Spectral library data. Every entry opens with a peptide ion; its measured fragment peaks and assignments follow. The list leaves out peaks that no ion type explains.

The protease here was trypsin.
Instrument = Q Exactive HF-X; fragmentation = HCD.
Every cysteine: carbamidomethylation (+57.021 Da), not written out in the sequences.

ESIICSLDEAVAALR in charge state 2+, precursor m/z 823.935
> 1204.609 [999] = y11+
> 312.159 [731] = b3-H2O+
> 1044.583 [723] = y10+
> 330.170 [708] = b3+
> 844.460 [450] = y8+
> 217.085 [385] = b2+
> 430.279 [379] = y4+
> 1317.695 [299] = y12+
> 957.543 [287] = y9+
> 274.125 [248] = internal-IC
> 199.074 [225] = b2-H2O+
> 175.122 [205] = y1+
> 600.390 [203] = y6+
> 729.432 [194] = y7+
> 443.258 [165] = b4+
> 529.353 [154] = y5+
> 1187.579 [142] = y11-NH3+
Estimated probability: 99%

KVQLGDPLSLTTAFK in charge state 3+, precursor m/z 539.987
> 641.372 [999] = b6+
> 767.439 [906] = y7+
> 567.321 [536] = y5+
> 147.115 [410] = y1+
> 129.104 [349] = y1-H2O+
> 120.083 [305] = imm F
> 738.424 [243] = b7+
> 130.088 [214] = y1-NH3+
> 623.359 [210] = b6-H2O+
> 680.406 [207] = y6+
> 294.185 [177] = y2+
> 466.271 [171] = y4+
> 369.715 [137] = b7++
> 480.288 [111] = y9-H2O++
> 365.223 [105] = y3+
> 851.511 [88] = b8+
> 526.342 [83] = b5+
> 749.430 [80] = y7-H2O+
> 211.147 [76] = b2-NH3+
> 489.293 [71] = y9++
> 414.205 [66] = internal-QLGD
> 880.520 [65] = y8+
> 469.321 [63] = b4+
> 920.528 [60] = b9-H2O+
Estimated probability: 99%